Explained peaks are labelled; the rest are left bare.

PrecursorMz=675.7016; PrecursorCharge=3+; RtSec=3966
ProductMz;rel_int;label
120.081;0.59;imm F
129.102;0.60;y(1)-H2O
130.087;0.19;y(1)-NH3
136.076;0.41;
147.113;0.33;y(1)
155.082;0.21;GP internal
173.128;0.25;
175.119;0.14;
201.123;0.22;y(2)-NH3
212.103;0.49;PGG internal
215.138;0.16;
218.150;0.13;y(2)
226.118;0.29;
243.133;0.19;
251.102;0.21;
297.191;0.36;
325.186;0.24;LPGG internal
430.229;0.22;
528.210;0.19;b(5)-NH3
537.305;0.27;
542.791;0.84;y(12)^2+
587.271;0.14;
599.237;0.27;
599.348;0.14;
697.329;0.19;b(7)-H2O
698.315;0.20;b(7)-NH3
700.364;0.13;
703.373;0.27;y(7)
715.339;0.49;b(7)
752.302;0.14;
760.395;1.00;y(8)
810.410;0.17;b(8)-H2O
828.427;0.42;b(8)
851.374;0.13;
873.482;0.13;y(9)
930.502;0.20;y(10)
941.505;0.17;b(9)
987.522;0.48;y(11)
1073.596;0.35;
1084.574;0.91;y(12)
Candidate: QGPFDAVILPGGLGGSNNLAK
Estimated probability: 0.90
Mods: none
Elemental formula: C90H145N25O28
Precursor error: +6.8 ppm
Matched intensity: 70%
Bond coverage: 10 of 20
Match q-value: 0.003
Observed mass: 2024.083 Da

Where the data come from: The sample was digested using trypsin. Fragmentation technique: HCD.